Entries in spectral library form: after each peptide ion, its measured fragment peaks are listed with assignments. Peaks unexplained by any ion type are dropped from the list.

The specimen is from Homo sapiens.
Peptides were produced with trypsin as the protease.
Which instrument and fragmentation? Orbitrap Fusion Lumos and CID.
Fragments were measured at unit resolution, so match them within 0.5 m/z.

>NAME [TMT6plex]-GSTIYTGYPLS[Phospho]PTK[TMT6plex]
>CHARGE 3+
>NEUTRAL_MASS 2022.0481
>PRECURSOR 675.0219
#;Peak m/z;norm. int.;annotation
1;322.38;12;y4-H3PO4 2+
2;376.30;5;y1
3;427.42;18;y6-H3PO4 2+
4;476.44;100;y6 2+
5;536.99;9;b8 2+
6;556.44;6;y3-H2O
7;557.88;5;y7 2+
8;574.39;13;y3
9;575.55;3;y3 isotope
10;585.33;3;b9 2+
11;586.29;7;y8 2+
12;741.46;4;y4
13;751.35;3;b5
14;852.34;4;b6
15;853.43;8;y6-H3PO4
16;909.35;9;b7
17;910.35;4;b7 isotope
18;951.43;8;y6
19;952.49;3;y6 isotope
20;1072.52;40;b8
21;1073.60;27;b8 isotope
ID confidence: 0.99

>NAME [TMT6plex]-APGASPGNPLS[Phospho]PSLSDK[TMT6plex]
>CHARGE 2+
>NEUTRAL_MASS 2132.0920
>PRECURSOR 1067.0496
#;Peak m/z;norm. int.;annotation
1;301.22;9;b1
2;376.32;30;y1
3;526.28;12;b4
4;578.32;19;y3
5;613.40;29;b5
6;614.46;14;b5 isotope
7;778.32;9;y5
8;868.46;100;y15 2+
9;875.42;66;y6
10;881.38;50;b8
11;882.48;33;b8 isotope
12;917.30;33;y16 2+
13;944.38;13;y7-H3PO4
14;1137.67;10;y8-H2O
15;1154.52;28;y9-H3PO4
16;1155.56;56;y8
17;1160.47;33;b11-H3PO4
18;1325.80;12;y11-H3PO4
19;1422.84;10;y12-H3PO4
20;1423.75;46;y11
21;1424.85;15;y11 isotope
22;1520.61;8;y12
23;1521.71;9;y12 isotope
24;1734.84;10;y16-H3PO4
25;1736.08;31;y15
ID confidence: 0.98